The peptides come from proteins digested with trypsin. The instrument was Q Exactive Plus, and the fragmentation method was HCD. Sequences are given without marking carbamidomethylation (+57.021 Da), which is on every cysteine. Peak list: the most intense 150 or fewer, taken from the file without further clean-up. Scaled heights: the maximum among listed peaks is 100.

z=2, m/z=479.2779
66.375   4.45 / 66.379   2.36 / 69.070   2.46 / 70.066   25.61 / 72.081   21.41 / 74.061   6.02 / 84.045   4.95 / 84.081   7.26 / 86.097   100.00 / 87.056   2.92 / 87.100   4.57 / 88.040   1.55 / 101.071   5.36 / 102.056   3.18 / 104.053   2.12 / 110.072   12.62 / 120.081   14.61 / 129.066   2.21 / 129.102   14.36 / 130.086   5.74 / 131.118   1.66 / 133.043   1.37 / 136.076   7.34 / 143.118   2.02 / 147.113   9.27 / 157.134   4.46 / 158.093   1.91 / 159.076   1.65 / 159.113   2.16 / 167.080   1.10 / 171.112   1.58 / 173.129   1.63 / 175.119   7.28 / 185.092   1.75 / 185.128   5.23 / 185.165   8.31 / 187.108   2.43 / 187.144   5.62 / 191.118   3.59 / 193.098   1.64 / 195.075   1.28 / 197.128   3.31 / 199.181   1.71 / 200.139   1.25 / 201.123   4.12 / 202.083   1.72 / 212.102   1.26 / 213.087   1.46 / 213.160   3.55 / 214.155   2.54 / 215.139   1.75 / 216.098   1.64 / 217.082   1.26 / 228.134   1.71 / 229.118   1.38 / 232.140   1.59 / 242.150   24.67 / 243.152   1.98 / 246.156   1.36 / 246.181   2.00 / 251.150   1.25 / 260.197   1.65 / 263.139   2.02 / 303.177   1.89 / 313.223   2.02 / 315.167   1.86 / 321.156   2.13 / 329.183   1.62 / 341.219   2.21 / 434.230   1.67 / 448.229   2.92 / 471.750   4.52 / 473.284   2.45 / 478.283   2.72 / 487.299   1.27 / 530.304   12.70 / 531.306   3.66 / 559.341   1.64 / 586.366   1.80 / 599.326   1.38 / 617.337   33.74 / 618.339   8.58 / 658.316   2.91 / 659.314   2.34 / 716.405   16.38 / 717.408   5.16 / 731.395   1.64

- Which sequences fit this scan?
  GAIVSGGLAGR
Confidence: confident, 99%
Alternative assignments: n/a

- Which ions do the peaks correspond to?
  72.08 is immonium V, 86.10 is immonium L/I, 87.10 is immonium L/I isotope, 101.07 is a2, 129.07 is b2, 143.12 is int(GL-CO), 157.13 is int(AI-CO), 158.09 is y1-NH3, 159.11 is int(VS-CO), 171.11 is int(GL), 175.12 is y1, 185.13 is int(AI), 185.17 is int(IV-CO), 187.11 is int(VS), 202.08 is int(SGG), 213.16 is int(IV), 214.16 is a3, 228.13 is int(GGL), 232.14 is y2, 242.15 is b3, 243.15 is b3 isotope, 303.18 is y3, 313.22 is a4, 315.17 is int(SGGL), 341.22 is b4, 473.28 is y5, 530.30 is y6, 531.31 is y6 isotope, 599.33 is y7-H2O, 617.34 is y7, 618.34 is y7 isotope, 716.41 is y8, 717.41 is y8 isotope

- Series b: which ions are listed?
  b2, b3 and b4.

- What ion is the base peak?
  The ion immonium L/I accounts for m/z 86.097: the immonium ion of leucine or isoleucine.

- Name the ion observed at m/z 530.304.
  m/z 530.304: y6, the last 6 residues (GGLAGR), charge 1+.

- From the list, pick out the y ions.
  y1, y2, y3, y5, y6, y7 and y8.